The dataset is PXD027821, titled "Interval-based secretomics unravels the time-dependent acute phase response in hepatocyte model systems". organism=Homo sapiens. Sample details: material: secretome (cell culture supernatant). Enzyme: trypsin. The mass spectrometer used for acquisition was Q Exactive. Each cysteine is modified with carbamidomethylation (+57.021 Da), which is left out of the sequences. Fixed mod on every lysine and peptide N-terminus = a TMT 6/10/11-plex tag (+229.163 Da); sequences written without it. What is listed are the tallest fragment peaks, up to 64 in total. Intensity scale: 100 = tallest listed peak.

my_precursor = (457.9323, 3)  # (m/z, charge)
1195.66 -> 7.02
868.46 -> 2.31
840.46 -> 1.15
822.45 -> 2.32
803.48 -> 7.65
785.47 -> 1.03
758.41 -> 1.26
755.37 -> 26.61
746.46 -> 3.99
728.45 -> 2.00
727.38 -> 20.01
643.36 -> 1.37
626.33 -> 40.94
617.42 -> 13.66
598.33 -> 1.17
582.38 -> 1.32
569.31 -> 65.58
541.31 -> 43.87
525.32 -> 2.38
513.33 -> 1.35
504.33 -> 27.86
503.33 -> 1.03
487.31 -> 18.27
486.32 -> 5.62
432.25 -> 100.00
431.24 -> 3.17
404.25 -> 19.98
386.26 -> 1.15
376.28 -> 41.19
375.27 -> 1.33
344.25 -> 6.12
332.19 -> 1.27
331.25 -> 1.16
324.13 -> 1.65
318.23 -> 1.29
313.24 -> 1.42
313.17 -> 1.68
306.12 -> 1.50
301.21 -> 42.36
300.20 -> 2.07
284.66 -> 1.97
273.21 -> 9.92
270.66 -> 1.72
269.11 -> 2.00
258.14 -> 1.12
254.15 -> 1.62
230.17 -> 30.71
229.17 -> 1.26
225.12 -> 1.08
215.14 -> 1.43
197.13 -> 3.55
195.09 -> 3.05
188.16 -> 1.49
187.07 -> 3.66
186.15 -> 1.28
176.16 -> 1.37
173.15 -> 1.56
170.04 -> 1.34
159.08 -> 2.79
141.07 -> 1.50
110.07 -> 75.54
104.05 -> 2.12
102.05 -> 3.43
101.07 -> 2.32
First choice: AMHGELQK
Estimated probability: 99%
Chemical formula: C54[13C]8H104N14[15N]2O16S
Precursor mass error: +0.3 ppm
Bonds covered: 7 of 7
Protein match: DNA-dependent protein kinase catalytic subunit (PRKDC, P78527)
Ions assigned: y1 = 376.28, y2 = 504.33, y3 = 617.42, y4 = 746.46, y5 = 803.48, b1 = 301.21, b2 = 432.25, b3 = 569.31, b4 = 626.33, b5 = 755.37, b6 = 868.46, y2-H2O = 486.32, y2-NH3 = 487.31, y4-H2O = 728.45, y5-H2O = 785.47, a1 = 273.21, a2 = 404.25, a3 = 541.31, a4 = 598.33, a5 = 727.38, a6 = 840.46, int. GE-CO = 159.08, int. GE = 187.07, int. HG = 195.09, int. MH = 269.11, int. HGE-H2O = 306.12, int. HGE = 324.13, immonium Q = 101.07, immonium E = 102.05, immonium M = 104.05, immonium H = 110.07, cleaved tag = 230.17